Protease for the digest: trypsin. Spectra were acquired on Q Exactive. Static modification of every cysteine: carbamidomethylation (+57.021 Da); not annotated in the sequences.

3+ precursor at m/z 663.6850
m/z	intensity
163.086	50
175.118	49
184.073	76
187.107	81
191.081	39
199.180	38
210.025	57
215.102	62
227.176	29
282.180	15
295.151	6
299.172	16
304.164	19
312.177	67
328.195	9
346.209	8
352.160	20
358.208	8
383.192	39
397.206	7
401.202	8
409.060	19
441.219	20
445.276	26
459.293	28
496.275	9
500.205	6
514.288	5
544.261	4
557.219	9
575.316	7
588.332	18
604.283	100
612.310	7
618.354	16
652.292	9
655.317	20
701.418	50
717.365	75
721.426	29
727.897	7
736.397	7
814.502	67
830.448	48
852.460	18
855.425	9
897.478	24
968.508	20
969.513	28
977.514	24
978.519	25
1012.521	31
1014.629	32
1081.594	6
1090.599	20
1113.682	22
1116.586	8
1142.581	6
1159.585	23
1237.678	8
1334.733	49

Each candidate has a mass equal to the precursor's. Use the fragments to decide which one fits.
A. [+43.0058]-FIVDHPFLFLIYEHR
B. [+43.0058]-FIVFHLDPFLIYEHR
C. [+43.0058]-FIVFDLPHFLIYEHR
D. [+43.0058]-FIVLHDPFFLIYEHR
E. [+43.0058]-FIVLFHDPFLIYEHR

Option A: [+43.0058]-FIVDHPFLFLIYEHR.

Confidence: strong, 90%
Peak labels:
m/z 604.283: y4
m/z 187.107: VD-CO internal
m/z 717.365: y5
m/z 312.177: y2
m/z 215.102: VD internal
m/z 163.086: a1
m/z 175.118: y1
m/z 1334.733: y10
m/z 830.448: y6
m/z 191.081: b1
m/z 199.180: LI-CO internal
m/z 1012.521: b8
m/z 227.176: LI internal
m/z 978.519: y7 M+1
m/z 977.514: y7
m/z 1159.585: b9
m/z 441.219: y3
m/z 1090.599: y8
m/z 352.160: VDH internal
m/z 655.317: b5
m/z 304.164: b2
m/z 1237.678: y9
m/z 736.397: y11++
m/z 295.151: y2-NH3